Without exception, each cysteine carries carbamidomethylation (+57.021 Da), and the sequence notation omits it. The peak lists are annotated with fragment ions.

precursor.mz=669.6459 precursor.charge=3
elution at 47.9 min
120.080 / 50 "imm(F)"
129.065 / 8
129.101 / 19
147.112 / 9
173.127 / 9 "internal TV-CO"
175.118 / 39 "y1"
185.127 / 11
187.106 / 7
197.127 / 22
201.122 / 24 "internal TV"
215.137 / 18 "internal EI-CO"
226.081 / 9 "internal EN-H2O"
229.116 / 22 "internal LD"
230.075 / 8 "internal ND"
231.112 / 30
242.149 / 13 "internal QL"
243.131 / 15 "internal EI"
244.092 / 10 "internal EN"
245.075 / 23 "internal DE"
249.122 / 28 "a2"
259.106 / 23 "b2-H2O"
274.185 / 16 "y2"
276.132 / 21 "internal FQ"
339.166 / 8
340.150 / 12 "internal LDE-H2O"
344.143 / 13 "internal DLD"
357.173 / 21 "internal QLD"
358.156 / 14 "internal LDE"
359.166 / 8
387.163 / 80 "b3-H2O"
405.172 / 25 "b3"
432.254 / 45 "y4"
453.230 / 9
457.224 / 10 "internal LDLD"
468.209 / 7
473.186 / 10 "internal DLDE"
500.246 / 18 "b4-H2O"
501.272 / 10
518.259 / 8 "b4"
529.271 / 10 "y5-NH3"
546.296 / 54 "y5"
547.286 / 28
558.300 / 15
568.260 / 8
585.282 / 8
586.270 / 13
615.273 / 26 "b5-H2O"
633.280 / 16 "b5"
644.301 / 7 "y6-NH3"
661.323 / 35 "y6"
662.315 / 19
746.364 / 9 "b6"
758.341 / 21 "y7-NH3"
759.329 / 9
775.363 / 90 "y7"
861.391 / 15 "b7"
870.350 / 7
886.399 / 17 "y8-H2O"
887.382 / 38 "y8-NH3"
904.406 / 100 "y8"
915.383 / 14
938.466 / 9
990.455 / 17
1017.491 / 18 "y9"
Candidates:
* EFQLDLDEIENDNGTVR	0.99
PTMs: none
Molecular formula: C84H131N23O34
Calculated mass: 2005.9229 Da
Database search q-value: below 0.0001
Protein match: Cytoskeleton-associated protein 5 (CKAP5, Q14008)
Precursor neutral mass: 2005.916 Da

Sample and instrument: The material is from Homo sapiens. Experimental condition: strain: A549; material: cell lysate immunoprecipitate; extract: anti-FLAG immunoprecipitation. Peptides were produced with trypsin as the protease. MS/MS on Orbitrap Exploris 480, fragmentation by HCD.